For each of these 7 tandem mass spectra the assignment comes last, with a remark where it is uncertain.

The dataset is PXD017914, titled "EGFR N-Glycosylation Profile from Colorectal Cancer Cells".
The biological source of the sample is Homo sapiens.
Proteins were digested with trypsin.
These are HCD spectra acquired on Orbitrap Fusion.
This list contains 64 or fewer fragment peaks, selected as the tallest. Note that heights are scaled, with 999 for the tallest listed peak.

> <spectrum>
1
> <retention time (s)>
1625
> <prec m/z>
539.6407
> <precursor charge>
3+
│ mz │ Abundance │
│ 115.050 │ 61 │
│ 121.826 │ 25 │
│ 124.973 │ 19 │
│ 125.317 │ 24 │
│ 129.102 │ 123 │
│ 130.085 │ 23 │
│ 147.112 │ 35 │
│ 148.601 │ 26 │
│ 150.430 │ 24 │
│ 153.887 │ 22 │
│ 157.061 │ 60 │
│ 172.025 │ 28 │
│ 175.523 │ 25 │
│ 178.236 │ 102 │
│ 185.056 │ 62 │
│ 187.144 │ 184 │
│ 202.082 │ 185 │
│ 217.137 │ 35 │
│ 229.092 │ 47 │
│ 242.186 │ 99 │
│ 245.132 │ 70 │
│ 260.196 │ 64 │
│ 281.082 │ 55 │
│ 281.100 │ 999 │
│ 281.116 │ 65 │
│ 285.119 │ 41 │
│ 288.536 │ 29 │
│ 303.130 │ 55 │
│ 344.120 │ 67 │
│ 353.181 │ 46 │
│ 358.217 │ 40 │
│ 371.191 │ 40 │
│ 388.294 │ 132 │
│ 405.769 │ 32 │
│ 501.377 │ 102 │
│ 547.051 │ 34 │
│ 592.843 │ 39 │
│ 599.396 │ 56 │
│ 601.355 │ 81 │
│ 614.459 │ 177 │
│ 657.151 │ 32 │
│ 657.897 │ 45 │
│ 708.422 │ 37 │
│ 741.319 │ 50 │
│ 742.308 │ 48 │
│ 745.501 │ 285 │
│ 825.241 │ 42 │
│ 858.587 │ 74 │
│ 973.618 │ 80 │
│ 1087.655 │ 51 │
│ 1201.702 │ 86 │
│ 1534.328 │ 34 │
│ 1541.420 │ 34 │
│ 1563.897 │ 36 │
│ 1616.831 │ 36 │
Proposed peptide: SNTLNNDIMLIKLK [high, 99%]
PTMs: none; Precursor mass error: +2.2 ppm; Bonds covered: 12 of 13; Observed mass: 1615.900 Da; Specificity: one end was not made by the enzyme
Annotated peaks: 129.102 = y1-H2O, 130.085 = y1-NH3, 147.112 = y1, 185.056 = b2-NH3, 202.082 = b2, 242.186 = y2-H2O, 260.196 = y2, 285.119 = b3-H2O, 303.130 = b3, 344.120 = int. NND, 358.217 = int. IML, 388.294 = y3, 501.377 = y4, 592.843 = y10-NH3^2, 601.355 = y10^2, 614.459 = y5, 657.897 = y11^2, 708.422 = y12^2, 741.319 = b7-H2O, 742.308 = b7-NH3, 745.501 = y6, 858.587 = y7, 973.618 = y8, 1087.655 = y9, 1201.702 = y10

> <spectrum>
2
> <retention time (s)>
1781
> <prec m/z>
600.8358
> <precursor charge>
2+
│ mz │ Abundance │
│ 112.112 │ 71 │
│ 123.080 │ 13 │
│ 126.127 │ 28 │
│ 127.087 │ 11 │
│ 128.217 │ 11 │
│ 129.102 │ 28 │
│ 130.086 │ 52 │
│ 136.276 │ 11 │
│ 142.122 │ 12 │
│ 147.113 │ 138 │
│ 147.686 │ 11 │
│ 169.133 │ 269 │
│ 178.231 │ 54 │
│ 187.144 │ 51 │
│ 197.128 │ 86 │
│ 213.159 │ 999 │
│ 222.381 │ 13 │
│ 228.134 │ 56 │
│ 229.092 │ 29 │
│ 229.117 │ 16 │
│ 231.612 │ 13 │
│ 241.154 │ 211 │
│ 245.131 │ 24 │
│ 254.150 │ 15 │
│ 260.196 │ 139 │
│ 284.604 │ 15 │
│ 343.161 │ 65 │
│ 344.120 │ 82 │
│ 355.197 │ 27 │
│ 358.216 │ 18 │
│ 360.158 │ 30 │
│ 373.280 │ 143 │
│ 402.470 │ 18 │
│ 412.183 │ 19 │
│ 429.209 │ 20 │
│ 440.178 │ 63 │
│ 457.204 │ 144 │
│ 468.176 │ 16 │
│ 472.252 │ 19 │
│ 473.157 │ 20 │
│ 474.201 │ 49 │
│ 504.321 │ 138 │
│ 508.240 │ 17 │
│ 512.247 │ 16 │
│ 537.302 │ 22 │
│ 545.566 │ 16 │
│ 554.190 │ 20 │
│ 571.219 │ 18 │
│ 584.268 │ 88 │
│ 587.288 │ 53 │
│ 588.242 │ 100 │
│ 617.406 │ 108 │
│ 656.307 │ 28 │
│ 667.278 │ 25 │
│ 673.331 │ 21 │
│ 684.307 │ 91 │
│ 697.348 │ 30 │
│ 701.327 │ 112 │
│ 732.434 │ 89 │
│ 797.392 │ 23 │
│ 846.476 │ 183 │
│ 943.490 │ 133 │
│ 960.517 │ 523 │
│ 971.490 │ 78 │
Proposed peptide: [Delta:H(2)C(2)]-TLNNDIMLIK [medium, 75%]; alternatively none of these [very low, 25%]
Observed mass: 1199.657 Da
Annotated peaks: 129.102 = y1-H2O, 130.086 = y1-NH3, 147.113 = y1, 213.159 = a2, 228.134 = int. LN, 229.092 = int. NN, 229.117 = int. DI, 241.154 = b2, 245.131 = int. IM, 260.196 = y2, 343.161 = int. NDI, 344.120 = int. NND, 355.197 = b3, 358.216 = int. IML, 360.158 = int. DIM, 373.280 = y3, 457.204 = int. LNND, 472.252 = y8-NH3^2, 474.201 = int. NDIM, 504.321 = y4, 537.302 = y9^2, 584.268 = b5, 617.406 = y5, 697.348 = b6, 732.434 = y6, 846.476 = y7, 943.490 = y8-NH3, 960.517 = y8

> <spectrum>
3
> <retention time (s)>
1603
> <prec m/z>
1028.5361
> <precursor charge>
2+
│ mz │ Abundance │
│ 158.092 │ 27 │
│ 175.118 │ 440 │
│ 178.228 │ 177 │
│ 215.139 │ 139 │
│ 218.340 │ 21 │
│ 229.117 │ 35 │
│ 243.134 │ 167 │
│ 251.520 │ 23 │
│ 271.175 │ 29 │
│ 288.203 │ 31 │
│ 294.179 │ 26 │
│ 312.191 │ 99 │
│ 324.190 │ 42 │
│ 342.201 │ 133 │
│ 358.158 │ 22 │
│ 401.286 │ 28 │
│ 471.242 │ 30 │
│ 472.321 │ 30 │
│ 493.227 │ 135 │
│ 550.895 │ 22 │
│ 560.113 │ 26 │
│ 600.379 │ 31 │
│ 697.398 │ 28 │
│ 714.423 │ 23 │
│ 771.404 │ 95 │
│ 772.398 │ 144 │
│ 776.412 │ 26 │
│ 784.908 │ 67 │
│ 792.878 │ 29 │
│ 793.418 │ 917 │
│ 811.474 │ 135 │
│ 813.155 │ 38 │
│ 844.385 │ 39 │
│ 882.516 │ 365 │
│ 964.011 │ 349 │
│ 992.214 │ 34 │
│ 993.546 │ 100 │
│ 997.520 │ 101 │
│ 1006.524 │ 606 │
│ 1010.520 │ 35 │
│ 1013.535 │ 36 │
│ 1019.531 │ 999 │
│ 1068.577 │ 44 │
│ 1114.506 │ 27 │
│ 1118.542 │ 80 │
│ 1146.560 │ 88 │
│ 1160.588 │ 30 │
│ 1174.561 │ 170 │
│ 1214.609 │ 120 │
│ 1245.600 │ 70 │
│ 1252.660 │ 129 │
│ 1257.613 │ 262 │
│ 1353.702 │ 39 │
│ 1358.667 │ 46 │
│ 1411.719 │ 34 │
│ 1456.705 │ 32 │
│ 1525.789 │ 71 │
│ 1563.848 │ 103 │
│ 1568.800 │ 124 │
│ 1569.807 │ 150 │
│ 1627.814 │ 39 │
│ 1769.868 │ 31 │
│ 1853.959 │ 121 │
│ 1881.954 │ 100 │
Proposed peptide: ELVEPLTPSGEAPNQALLR and a sodium ion in place of a proton (+21.982 Da), position not fixed by the fragments [fairly high, 90%]
Observed mass: 2055.058 Da
Annotated peaks: 158.092 = y1-NH3, 175.118 = y1, 215.139 = a2, 243.134 = b2, 271.175 = y2-NH3, 288.203 = y2, 294.179 = int. PLT-H2O, 312.191 = int. PLT, 324.190 = b3-H2O, 342.201 = b3, 401.286 = y3, 472.321 = y4, 493.227 = b4, 600.379 = y5, 697.398 = y6-NH3, 714.423 = y6, 811.474 = y7, 882.516 = y8, 964.011 = y18^2, 993.546 = y9-H2O, 1019.531 = precursor-H2O^2, 1068.577 = y10, 1146.560 = a11, 1174.561 = b11, 1245.600 = b12, 1252.660 = y12, 1353.702 = y13, 1456.705 = b14, 1563.848 = y15, 1853.959 = a18, 1881.954 = b18

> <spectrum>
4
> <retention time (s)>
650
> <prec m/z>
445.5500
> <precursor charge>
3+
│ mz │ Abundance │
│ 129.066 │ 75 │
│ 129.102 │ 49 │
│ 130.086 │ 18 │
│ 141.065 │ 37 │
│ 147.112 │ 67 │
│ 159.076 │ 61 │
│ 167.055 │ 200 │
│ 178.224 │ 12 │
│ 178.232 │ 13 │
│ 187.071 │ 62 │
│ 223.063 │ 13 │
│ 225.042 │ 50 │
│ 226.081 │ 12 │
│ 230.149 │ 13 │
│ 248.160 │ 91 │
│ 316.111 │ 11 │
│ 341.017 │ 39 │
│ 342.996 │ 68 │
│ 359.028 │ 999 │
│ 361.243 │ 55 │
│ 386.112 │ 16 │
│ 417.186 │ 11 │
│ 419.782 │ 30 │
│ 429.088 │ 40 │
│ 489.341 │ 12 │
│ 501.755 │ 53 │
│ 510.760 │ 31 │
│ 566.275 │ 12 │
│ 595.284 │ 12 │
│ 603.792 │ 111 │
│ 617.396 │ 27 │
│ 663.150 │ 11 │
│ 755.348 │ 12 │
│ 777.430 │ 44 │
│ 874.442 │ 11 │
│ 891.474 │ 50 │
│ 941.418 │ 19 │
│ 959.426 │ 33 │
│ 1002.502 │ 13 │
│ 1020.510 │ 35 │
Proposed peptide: GAGEENC[Carbamidomethyl]QKLTK [high, 99%]
PTMs: carbamidomethylation on C7; Precursor mass error: -1.1 ppm; Bonds covered: 9 of 11; Observed mass: 1333.628 Da; Specificity: one end was not made by the enzyme
Annotated peaks: 129.066 = b2, 129.102 = y1-H2O, 130.086 = y1-NH3, 147.112 = y1, 230.149 = y2-H2O, 248.160 = y2, 316.111 = int. GEE, 361.243 = y3, 489.341 = y4, 501.755 = y8-H2O^2, 510.760 = y8^2, 566.275 = y9-H2O^2, 595.284 = y10-NH3^2, 603.792 = y10^2, 617.396 = y5, 777.430 = y6, 874.442 = y7-NH3, 891.474 = y7, 1002.502 = y8-H2O, 1020.510 = y8

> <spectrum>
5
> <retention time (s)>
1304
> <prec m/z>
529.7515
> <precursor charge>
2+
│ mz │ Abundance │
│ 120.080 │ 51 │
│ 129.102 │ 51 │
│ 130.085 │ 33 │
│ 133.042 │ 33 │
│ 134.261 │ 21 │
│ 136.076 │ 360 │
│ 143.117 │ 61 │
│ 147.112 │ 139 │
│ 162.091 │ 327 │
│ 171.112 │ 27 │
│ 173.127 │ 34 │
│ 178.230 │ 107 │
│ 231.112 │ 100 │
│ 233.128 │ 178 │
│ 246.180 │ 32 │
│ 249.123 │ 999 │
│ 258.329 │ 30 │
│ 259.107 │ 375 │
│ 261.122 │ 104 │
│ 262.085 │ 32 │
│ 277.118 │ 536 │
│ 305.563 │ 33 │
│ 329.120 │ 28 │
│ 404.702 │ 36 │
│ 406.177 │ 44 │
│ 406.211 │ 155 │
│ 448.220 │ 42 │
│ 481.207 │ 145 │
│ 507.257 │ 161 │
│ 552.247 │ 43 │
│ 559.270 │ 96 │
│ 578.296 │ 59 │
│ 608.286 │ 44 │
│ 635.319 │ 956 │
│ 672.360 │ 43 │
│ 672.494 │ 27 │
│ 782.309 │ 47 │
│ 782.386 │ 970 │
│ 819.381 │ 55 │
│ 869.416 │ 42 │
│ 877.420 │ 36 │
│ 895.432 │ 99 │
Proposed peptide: [Delta:H(2)C(2)]-YSFGATC[Carbamidomethyl]VK [medium, 75%]; alternatively none of these [very low, 25%]
Observed mass: 1057.488 Da
Annotated peaks: 120.080 = imm. F, 129.102 = y1-H2O, 130.085 = y1-NH3, 133.042 = imm. C(cam), 136.076 = imm. Y, 147.112 = y1, 162.091 = a1, 246.180 = y2, 249.123 = a2, 259.107 = b2-H2O, 262.085 = int. TC[Carbamidomethyl], 277.118 = b2, 406.177 = b3-H2O, 406.211 = y3, 481.207 = b4, 507.257 = y4, 552.247 = b5, 578.296 = y5, 635.319 = y6, 782.386 = y7, 869.416 = y8

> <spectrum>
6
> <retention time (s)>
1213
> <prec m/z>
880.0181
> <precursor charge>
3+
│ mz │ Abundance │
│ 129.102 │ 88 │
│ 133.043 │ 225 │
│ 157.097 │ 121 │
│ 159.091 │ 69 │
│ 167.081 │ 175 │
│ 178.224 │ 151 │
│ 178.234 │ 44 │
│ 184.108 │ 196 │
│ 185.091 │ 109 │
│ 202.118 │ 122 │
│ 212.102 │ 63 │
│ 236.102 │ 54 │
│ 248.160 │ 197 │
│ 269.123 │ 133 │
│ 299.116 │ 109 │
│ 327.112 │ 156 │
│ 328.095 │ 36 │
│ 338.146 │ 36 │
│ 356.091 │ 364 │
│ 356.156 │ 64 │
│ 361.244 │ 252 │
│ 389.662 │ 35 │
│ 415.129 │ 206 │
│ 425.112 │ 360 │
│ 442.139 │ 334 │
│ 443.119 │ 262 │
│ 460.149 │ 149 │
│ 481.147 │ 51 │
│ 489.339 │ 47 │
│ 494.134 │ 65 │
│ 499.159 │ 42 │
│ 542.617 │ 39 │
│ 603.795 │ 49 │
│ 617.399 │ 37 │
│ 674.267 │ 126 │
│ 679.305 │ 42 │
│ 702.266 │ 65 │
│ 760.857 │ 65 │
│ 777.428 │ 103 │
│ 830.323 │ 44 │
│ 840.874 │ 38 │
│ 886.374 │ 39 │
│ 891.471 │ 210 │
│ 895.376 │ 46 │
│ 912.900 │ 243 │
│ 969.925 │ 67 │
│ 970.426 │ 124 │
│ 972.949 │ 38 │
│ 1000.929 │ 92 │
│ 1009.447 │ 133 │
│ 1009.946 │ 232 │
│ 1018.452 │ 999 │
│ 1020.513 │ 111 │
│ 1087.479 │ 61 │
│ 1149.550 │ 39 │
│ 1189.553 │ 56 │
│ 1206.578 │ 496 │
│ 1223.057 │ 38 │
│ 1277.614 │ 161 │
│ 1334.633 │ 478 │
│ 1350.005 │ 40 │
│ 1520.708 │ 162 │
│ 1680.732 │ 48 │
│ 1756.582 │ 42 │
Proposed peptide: C[Pyro-carbamidomethyl]DPSC[Carbamidomethyl]PNGSC[Carbamidomethyl]WGAGEENC[Carbamidomethyl]QKLTK [medium, 70%]; alternatively none of these [very low, 30%]
Observed mass: 2637.032 Da
Annotated peaks: 129.102 = y1-H2O, 133.043 = imm. C(cam), 157.097 = int. PS-CO, 159.091 = imm. W, 167.081 = int. PS-H2O, 184.108 = int. PN-CO, 185.091 = int. PS, 212.102 = int. PN, 248.160 = y2, 269.123 = int. PNG, 328.095 = a3, 356.091 = b3, 356.156 = int. PNGS, 361.244 = y3, 415.129 = a4, 425.112 = b4-H2O, 443.119 = b4, 460.149 = int. DPSC[Carbamidomethyl], 489.339 = y4, 603.795 = y10^2, 617.399 = y5, 702.266 = int. PNGSC[Carbamidomethyl]W, 760.857 = y13^2, 777.428 = y6, 840.874 = y14^2, 891.471 = y7, 912.900 = y16^2, 969.925 = y17^2, 970.426 = y17^2 iso1, 1009.447 = y18-H2O^2, 1009.946 = y18-NH3^2, 1018.452 = y18^2, 1020.513 = y8, 1149.550 = y9, 1189.553 = y10-NH3, 1206.578 = y10, 1277.614 = y11, 1334.633 = y12, 1520.708 = y13, 1680.732 = y14

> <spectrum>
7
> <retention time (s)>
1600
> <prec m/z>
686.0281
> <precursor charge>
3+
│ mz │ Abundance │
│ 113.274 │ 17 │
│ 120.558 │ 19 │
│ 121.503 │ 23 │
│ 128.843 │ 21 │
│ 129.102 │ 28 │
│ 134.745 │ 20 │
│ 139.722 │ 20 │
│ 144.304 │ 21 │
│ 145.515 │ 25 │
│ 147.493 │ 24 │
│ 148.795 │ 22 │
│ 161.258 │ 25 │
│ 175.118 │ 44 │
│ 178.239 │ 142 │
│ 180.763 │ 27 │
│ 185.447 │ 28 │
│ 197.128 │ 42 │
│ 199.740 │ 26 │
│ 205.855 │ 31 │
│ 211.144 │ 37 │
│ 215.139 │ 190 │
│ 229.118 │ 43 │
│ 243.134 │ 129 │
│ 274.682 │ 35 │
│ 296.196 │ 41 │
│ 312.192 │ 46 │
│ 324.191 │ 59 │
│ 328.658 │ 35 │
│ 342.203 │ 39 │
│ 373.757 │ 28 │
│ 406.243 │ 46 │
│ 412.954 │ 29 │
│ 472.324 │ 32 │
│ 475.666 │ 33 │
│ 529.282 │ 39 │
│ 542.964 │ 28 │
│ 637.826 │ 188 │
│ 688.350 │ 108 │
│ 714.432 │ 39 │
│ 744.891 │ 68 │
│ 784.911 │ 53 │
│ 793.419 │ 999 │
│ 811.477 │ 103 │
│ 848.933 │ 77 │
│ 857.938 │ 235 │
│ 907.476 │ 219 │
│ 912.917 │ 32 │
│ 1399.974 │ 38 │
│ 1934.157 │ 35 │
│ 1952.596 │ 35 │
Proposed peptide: ELVEPLTPSGEAPNQALLR and a sodium ion in place of a proton (+21.982 Da), position not fixed by the fragments [fairly high, 90%]
Observed mass: 2055.062 Da
Annotated peaks: 175.118 = y1, 211.144 = int. PL, 215.139 = a2, 229.118 = int. VE, 243.134 = b2, 312.192 = int. PLT, 324.191 = b3-H2O, 342.203 = b3, 406.243 = y7^2, 472.324 = y4, 637.826 = y12^2, 688.350 = y13^2, 714.432 = y6, 744.891 = y14^2, 784.911 = y15-NH3^2, 793.419 = y15^2, 811.477 = y7, 848.933 = y16-H2O^2, 857.938 = y16^2, 907.476 = y17^2